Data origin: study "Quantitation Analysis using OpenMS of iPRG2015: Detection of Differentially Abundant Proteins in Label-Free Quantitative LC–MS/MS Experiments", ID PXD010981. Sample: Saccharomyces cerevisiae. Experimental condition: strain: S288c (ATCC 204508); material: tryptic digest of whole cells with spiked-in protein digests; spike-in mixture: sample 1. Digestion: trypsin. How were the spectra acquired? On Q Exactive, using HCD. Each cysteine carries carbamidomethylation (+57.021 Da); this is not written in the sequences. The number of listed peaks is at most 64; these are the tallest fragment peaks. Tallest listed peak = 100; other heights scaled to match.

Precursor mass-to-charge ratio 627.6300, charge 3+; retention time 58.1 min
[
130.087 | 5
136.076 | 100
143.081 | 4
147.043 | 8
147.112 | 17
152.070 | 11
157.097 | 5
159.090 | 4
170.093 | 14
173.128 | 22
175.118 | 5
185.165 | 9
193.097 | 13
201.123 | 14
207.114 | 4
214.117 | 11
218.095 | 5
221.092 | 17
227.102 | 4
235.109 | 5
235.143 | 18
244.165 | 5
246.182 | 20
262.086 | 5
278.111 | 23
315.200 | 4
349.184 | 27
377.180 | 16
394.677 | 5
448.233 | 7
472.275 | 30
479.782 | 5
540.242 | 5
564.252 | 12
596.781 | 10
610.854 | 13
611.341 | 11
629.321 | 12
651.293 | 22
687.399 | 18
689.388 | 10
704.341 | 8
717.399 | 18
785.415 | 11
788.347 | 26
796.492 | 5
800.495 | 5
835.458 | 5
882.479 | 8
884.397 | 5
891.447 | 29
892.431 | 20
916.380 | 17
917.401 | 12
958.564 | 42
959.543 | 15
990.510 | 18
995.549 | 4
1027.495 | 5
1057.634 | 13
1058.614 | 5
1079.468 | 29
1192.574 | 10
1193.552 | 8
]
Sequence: LSSTNWLYQHSAACSR
Estimated probability: 99%
Monoisotopic mass: 1879.8635 Da | Matched intensity: 31% | Cleavages seen: 8 of 15 | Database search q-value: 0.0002 | Protein match: Chromatin structure-remodeling complex subunit RSC7 (NPL6, P32832) | Protein positions: 314-329 | Measured neutral mass: 1879.868 Da | Stretches of unproven order: S3-W6, Y8-Q9, A12-S15
Fragment matches: 136.076 = imm Y, 159.090 = imm W, 173.128 = a(2), 175.118 = y(1), 201.123 = b(2), 394.677 = y(7)^2+, 540.242 = y(9)^2+, 564.252 = y(5), 596.781 = y(10)^2+, 651.293 = y(6), 788.347 = y(7), 884.397 = y(15)^2+, 1079.468 = y(9), 1192.574 = y(10)